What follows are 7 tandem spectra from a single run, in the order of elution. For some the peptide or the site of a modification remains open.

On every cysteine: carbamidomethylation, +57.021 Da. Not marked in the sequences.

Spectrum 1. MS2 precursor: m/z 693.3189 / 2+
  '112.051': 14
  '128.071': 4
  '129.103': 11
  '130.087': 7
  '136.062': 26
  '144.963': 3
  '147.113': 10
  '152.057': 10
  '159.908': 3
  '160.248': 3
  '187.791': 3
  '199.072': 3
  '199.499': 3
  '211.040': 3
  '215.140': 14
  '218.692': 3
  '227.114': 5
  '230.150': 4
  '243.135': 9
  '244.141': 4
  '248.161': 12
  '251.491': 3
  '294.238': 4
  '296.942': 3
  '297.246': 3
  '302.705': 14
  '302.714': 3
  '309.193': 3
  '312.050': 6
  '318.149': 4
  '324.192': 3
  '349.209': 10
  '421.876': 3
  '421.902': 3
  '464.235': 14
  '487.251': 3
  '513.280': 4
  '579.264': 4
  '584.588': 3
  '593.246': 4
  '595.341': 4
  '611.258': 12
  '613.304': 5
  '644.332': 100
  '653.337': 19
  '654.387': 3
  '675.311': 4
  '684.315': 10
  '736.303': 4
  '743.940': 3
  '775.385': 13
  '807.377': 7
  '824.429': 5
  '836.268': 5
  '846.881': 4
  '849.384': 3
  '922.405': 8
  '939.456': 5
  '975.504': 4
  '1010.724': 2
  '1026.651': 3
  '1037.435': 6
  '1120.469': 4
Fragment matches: 147.113 is y1 +K | 248.161 is y2 +T | 349.209 is y3 +T | 464.235 is y4 +D | 579.264 is y5 +D | 775.385 is y7 +PV | 975.504 is y9 +SL | 244.141 is b2 +SR | 611.258 is b5 +S[+79.9663]SL | 807.377 is b7 +PV | 922.405 is b8 +D | 1037.435 is b9 +D | 129.103 is y1-H2O | 130.087 is y1-NH3 | 230.150 is y2-H2O | 227.114 is b2-NH3 | 513.280 is b5-H3PO4 | 593.246 is b5-H2O | 824.429 is b8-H3PO4 | 939.456 is b9-H3PO4 | 1120.469 is b10-H2O | 644.332 is precursor-H3PO4²⁺ | 684.315 is precursor-H2O²⁺
Likeliest peptide: SRS[+79.9663]SLPVDDTTK (95%) or SRSS[+79.9663]LPVDDTTK (5%)
The doubt is over which residue is modified.

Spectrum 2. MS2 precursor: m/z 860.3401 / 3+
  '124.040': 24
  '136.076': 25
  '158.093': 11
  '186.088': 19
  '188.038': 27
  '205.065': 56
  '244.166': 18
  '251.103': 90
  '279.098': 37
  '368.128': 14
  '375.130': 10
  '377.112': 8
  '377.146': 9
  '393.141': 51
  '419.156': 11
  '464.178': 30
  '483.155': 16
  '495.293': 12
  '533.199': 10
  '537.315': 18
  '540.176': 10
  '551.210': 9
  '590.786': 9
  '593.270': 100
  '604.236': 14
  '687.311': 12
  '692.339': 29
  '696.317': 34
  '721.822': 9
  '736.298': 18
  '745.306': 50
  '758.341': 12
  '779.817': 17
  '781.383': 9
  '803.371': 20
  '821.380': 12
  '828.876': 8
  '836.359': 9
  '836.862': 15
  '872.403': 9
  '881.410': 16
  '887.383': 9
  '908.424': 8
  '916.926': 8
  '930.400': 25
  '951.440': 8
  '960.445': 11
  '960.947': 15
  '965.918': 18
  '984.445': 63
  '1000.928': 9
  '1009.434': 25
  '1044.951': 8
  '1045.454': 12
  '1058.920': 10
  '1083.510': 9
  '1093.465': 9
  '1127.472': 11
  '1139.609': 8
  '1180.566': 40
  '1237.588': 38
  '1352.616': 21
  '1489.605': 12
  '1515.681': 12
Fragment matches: 537.315 is y4 | 781.383 is y6 +ED | 1489.605 is y12 | 745.306 is y12²⁺ | 279.098 is b2 +DY | 393.141 is b3 +N | 464.178 is b4 +A | 551.210 is b5 +S | 158.093 is y1-NH3 | 696.317 is y12-H3PO4²⁺ | 736.298 is y12-H2O²⁺ | 779.817 is y13-H3PO4²⁺ | 836.359 is y14-H3PO4²⁺ | 930.400 is y16-H3PO4²⁺ | 965.918 is y17-H3PO4²⁺ | 1009.434 is y18-H3PO4²⁺ | 1044.951 is y19-H3PO4²⁺ | 375.130 is b3-H2O | 533.199 is b5-H2O | 604.236 is b6-H2O | 251.103 is a2 | 186.088 is internal-NA | 136.076 is imm. Y | 836.862 is y14-H3PO4²⁺+i | 1045.454 is y19-H3PO4²⁺+i
Likeliest peptide: DYNASASTIS[+79.9663]PPSS[+79.9663]MEEDKFSR (55%) or DYNASASTIS[+79.9663]PPS[+79.9663]SMEEDKFSR (35%)
The doubt is over which residue is modified.

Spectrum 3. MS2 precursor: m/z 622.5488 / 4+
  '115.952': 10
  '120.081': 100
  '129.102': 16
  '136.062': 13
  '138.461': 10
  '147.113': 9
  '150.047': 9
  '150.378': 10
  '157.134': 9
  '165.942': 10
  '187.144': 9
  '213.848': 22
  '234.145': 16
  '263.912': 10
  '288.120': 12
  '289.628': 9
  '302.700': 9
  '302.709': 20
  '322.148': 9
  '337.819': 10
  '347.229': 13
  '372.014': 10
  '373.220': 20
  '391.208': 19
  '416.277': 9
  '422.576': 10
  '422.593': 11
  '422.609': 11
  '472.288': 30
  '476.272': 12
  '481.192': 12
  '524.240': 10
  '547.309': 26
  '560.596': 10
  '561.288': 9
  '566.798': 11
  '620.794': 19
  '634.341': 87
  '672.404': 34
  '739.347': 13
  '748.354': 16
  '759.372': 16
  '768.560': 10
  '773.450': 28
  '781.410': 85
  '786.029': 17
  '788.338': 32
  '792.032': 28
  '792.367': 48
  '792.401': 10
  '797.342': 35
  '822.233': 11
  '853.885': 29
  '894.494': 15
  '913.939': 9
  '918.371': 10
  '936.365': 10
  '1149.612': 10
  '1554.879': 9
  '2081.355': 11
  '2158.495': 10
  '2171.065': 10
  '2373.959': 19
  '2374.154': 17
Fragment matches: 147.113 is y1 +K | 234.145 is y2 +S | 347.229 is y3 +L | 476.272 is y4 +E | 547.309 is y5 +A | 634.341 is y6 +S | 781.410 is y7 +F | 391.208 is y7²⁺ | 894.494 is y8 +I | 1149.612 is y11 +PSA | 792.032 is y21³⁺ | 797.342 is b14²⁺ | 853.885 is b15²⁺ +I | 129.102 is y1-H2O | 566.798 is y11-NH3²⁺ | 913.939 is y16-H2O²⁺ | 620.794 is b11-H3PO4²⁺ | 748.354 is b14-H3PO4²⁺ | 788.338 is b14-H2O²⁺ | 288.120 is internal-SAE | 120.081 is imm. F | 792.367 is y21³⁺+i
Likeliest peptide: LPSDTEKEDRS[+79.9663]PSAIFSAELSK (55%) or LPS[+79.9663]DTEKEDRSPSAIFSAELSK (25%) or LPSDT[+79.9663]EKEDRSPSAIFSAELSK (10%)
The doubt is over which residue is modified.

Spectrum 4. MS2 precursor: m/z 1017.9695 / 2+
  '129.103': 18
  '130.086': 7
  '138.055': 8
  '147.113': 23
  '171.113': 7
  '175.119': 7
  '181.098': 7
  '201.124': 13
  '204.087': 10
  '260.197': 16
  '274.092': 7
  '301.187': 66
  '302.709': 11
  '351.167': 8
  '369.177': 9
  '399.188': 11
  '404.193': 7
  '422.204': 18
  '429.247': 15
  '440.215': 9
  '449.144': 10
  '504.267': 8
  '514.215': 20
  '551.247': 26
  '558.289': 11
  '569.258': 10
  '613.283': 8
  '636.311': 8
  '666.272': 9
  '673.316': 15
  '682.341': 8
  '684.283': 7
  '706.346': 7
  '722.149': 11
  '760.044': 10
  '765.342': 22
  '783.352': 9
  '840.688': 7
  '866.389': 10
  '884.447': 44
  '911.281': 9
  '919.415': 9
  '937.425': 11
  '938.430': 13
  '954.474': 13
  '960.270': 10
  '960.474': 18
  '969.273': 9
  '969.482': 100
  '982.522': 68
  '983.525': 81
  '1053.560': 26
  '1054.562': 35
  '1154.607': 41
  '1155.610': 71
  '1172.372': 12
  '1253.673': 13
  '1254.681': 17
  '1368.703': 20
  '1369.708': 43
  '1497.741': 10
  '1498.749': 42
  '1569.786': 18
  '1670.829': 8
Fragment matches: 147.113 is y1 +K | 301.187 is y3 +PG | 429.247 is y5 +GA | 558.289 is y6 +E | 673.316 is y7 +D | 982.522 is y10 +PLV | 1053.560 is y11 +A | 1154.607 is y12 +T | 1253.673 is y13 +V | 1368.703 is y14 +D | 1497.741 is y15 +E | 129.103 is y1-H2O | 130.086 is y1-NH3 | 369.177 is b4-H3PO4 | 449.144 is b4-H2O | 440.215 is b5-H3PO4 | 569.258 is b6-H3PO4 | 684.283 is b7-H3PO4 | 783.352 is b8-H3PO4 | 399.188 is internal-PTAE | 514.215 is internal-PTAED | 613.283 is internal-PTAEDV | 983.525 is y10+i | 1054.562 is y11+i | 1254.681 is y13+i
Likeliest peptide: ST[+79.9663]PTAEDVTAPLVDEGAPGK (45%) or S[+79.9663]TPTAEDVTAPLVDEGAPGK (40%) or STPT[+79.9663]AEDVTAPLVDEGAPGK (15%)
The doubt is over which residue is modified.

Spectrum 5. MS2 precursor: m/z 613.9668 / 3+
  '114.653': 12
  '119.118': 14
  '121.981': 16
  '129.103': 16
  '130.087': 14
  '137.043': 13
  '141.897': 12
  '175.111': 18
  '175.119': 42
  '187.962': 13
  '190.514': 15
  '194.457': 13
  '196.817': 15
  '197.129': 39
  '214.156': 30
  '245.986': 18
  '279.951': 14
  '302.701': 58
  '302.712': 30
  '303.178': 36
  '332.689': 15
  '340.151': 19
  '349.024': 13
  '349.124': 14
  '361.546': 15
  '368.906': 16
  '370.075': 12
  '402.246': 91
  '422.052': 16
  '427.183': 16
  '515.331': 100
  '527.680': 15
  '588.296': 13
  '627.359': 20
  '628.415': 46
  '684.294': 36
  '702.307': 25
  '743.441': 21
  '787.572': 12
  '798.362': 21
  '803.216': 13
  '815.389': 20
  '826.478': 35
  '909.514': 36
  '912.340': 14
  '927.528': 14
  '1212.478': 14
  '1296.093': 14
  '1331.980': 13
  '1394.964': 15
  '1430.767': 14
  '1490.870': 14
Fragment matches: 175.119 is y1 +R | 303.178 is y2 +Q | 402.246 is y3 +V | 515.331 is y4 +I | 628.415 is y5 +L | 743.441 is y6 +D | 702.307 is b7 | 815.389 is b8 +L | 1212.478 is b11 +TT[+79.9663]D | 826.478 is y7-H3PO4 | 927.528 is y8-H3PO4 | 340.151 is b3-NH3 | 427.183 is b4-NH3 | 684.294 is b7-H2O | 798.362 is b8-NH3 | 214.156 is a2
Likeliest peptide: QIDSGSNLTT[+79.9663]DLIVQR (95%)

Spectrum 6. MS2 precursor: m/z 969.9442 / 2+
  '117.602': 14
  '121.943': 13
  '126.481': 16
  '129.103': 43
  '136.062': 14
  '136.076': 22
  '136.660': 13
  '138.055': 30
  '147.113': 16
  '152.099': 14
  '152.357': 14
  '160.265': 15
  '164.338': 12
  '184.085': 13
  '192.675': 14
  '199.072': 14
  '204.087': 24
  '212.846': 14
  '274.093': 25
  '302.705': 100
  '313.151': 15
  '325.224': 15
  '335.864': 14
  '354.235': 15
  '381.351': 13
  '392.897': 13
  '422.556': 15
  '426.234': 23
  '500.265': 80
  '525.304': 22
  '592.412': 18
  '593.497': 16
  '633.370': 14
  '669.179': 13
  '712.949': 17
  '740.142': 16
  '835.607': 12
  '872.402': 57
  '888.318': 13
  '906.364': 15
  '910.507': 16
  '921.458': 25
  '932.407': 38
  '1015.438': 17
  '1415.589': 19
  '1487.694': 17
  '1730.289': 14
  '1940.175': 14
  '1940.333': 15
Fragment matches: 500.265 is y4 | 932.407 is y8 | 313.151 is b3 +TPN | 426.234 is b4 +I | 525.304 is b5 +V | 1015.438 is y9-H3PO4
Likeliest peptide: TPNIVTTVT[+79.9663]PPGT[+79.9663]PPMR (80%)

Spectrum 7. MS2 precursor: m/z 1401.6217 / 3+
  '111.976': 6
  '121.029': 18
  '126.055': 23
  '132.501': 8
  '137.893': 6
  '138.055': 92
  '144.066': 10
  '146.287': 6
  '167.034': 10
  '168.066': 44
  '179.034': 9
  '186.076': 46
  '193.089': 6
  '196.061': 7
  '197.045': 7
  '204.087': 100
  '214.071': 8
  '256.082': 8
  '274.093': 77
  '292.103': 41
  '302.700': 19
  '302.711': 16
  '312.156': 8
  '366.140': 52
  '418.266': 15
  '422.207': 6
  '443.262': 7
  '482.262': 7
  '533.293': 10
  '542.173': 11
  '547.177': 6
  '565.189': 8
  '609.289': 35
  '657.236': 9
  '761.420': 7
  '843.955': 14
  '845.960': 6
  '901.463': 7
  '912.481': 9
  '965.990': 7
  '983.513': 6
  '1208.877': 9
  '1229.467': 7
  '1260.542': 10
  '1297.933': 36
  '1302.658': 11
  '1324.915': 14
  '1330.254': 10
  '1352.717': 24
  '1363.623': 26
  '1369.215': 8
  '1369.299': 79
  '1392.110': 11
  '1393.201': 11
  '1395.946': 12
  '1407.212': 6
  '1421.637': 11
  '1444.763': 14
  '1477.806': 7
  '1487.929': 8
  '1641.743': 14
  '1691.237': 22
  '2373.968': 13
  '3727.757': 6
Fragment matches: 418.266 is y4 | 533.293 is y5 +D | 1444.763 is y14 | 843.955 is y16²⁺ +NK | 901.463 is y17²⁺ +D | 965.990 is y18²⁺ +E | 1330.254 is y36³⁺ | 312.156 is b3 +DVP | 482.262 is b5 +LG | 1421.637 is b13 | 1641.743 is y30-H3PO4²⁺ | 1395.946 is precursor-NH3³⁺
Likeliest peptide: DVPLGPEDPKEEDGS[+79.9663]FDYSDEDNKPLQGSQTSLDGTIK (50%) or DVPLGPEDPKEEDGSFDYS[+79.9663]DEDNKPLQGSQTSLDGTIK (25%) or DVPLGPEDPKEEDGSFDY[+79.9663]SDEDNKPLQGSQTSLDGTIK (10%)
The doubt is over which residue is modified.

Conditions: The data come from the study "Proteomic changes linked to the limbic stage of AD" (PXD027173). Taxonomy: Homo sapiens. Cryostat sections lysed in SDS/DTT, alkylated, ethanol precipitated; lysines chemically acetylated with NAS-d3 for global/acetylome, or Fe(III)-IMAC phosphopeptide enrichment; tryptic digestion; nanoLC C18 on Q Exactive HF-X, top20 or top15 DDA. Experimental condition: material: brain tissue, hippocampal formation; clinical group: Alzheimer's disease (Braak stage III-IV); extract: Fe(III)-IMAC phosphopeptide enrichment. The protease here was trypsin. Fragmentation mode: HCD.